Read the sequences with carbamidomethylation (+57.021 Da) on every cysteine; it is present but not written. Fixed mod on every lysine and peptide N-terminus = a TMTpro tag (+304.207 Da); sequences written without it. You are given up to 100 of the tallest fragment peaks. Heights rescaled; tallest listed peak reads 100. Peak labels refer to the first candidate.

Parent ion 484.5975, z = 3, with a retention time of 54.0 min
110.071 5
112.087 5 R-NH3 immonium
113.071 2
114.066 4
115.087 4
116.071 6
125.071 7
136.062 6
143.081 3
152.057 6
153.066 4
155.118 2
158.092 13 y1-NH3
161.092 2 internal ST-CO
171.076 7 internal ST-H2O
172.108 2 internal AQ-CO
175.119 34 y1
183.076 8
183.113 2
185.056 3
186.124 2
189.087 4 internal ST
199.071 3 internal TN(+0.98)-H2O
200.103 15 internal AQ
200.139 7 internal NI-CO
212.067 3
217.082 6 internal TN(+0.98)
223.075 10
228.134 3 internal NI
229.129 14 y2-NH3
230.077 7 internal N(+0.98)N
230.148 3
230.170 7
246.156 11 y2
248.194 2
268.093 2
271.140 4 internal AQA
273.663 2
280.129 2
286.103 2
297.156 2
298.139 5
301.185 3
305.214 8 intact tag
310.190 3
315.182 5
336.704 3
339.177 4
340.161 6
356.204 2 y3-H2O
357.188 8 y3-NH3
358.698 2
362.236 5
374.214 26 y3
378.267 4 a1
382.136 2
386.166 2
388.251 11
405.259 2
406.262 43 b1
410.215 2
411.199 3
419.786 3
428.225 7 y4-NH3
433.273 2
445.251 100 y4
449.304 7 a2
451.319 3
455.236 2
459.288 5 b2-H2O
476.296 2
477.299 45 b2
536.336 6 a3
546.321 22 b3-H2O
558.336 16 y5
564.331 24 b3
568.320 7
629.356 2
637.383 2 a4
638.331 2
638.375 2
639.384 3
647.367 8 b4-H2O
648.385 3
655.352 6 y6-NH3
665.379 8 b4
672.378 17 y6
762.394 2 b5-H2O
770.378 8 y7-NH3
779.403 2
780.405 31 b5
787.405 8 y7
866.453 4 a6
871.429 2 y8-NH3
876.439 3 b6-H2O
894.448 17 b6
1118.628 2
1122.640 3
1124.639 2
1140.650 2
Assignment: TASTN(+0.98)NIAQAR
Confidence in the match: firm
Intensity explained: 74% | Bond coverage: 10 of 10 | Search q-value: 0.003 | From protein: Guanine nucleotide-binding protein G(I)/G(S)/G(O) subunit gamma-12 (GNG12, Q9UBI6) | Location: 5-15 | Taxon: Homo sapiens | Measured neutral mass: 1450.771 Da

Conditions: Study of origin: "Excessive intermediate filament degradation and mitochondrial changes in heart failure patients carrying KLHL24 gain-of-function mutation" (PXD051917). The sample was obtained from Homo sapiens. Cleavage enzyme: trypsin. The instrument in this experiment was Orbitrap Exploris 480; ions were fragmented by HCD.